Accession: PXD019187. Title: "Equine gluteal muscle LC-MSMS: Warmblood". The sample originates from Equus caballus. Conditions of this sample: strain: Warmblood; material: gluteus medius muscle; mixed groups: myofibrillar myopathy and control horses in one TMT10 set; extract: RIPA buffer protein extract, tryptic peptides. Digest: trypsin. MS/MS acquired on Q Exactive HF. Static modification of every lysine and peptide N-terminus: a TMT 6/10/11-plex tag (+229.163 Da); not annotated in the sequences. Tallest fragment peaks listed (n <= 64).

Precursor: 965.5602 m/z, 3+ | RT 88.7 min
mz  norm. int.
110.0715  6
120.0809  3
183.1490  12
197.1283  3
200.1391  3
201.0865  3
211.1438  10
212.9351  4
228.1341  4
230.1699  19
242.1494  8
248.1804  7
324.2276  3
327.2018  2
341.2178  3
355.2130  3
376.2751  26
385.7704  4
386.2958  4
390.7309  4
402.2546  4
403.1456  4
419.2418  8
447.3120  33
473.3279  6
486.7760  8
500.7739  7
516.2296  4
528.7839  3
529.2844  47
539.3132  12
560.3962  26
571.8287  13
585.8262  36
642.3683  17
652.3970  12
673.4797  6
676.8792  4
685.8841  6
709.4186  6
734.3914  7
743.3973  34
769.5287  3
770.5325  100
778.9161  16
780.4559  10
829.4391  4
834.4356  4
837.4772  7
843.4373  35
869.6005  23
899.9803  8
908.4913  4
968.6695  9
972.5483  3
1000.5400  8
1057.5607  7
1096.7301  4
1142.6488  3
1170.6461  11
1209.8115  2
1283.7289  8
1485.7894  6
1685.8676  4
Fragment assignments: 376.2751 y_1 | 447.3120 y_2 | 560.3962 y_3 | 673.4797 y_4 | 770.5325 y_5 | 385.7704 y_5^2+ | 869.6005 y_6 | 968.6695 y_7 | 1096.7301 y_8 | 1209.8115 y_9 | 402.2546 b_2 | 539.3132 b_3 | 652.3970 b_4 | 709.4186 b_5 | 355.2130 b_5^2+ | 780.4559 b_6 | 390.7309 b_6^2+ | 837.4772 b_7 | 419.2418 b_7^2+ | 1000.5400 b_8 | 500.7739 b_8^2+ | 1057.5607 b_9 | 529.2844 b_9^2+ | 1170.6461 b_10 | 585.8262 b_10^2+ | 1283.7289 b_11 | 642.3683 b_11^2+ | 685.8841 b_12^2+ | 1485.7894 b_13 | 743.3973 b_13^2+ | 778.9161 b_14^2+ | 1685.8676 b_15 | 843.4373 b_15^2+ | 899.9803 b_16^2+ | 676.8792 b_12-18^2+ | 734.3914 b_13-18^2+ | 834.4356 b_15-18^2+ | 972.5483 a_8 | 1142.6488 a_10 | 183.1490 int. PI-28 | 197.1283 int. VP | 200.1391 int. QV-28 | 201.0865 int. AE | 211.1438 int. PI | 228.1341 int. QV | 242.1494 int. LQ | 324.2276 int. PII | 327.2018 int. QVV | 341.2178 int. LQV | 403.1456 int. SDAE | 110.0715 immonium H | 230.1699 intact tag
Putative IDs:
1. ATHLGAGYGLLSDAELQVVPIIAK - 99%
Molecular formula: C127[13C]8H222N30[15N]2O37; Calculated monoisotopic mass: 2893.6683 Da; Explained intensity: 91%; Protein match: Thyroid hormone receptor interactor 10 (TRIP10, A0A3Q2HU88); Observed mass: 2893.659 Da; Order not fixed by the main ion series: A1-T2